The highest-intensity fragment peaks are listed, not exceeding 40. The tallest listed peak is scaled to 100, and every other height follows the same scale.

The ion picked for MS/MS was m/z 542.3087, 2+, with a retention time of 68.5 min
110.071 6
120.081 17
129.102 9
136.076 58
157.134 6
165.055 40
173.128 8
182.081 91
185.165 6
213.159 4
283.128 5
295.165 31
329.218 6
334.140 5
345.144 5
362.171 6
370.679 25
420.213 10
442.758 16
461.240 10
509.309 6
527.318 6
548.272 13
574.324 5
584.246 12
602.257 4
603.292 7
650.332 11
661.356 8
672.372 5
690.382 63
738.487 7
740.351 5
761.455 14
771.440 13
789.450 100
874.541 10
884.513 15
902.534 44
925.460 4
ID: KLSPTYVLY 99%
PTMs: none
Elemental formula: C53H82N10O14
Share of listed intensity explained: 67%
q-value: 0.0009
Source protein: Afadin (AFDN, P55196)
Protein positions: 631-639
Species: Homo sapiens
Order taken from the database: K1-S3, P4-T5
Explained peaks: 182.081 (y1 +Y); 295.165 (y2 +L); 329.218 (b3 +KLS); 527.318 (b5 +PT); 690.382 (b6 +Y); 789.450 (b7 +V); 902.534 (b8 +L); 509.309 (b5-18); 672.372 (b6-18); 771.440 (b7-18); 761.455 (a7); 874.541 (a8); 185.165 (int VL-28); 213.159 (int VL); 362.171 (int PTY); 461.240 (int PTYV); 574.324 (int PTYVL); 136.076 (imm(Y))

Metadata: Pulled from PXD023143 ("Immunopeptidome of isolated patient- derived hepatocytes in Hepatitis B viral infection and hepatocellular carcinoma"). The sample was obtained from Homo sapiens. Recorded for this sample: extract: HLA-I bound peptides (immunoprecipitation). The samples were not digested with a protease. The mass spectrometer used was Orbitrap Fusion Lumos, with HCD as the fragmentation method.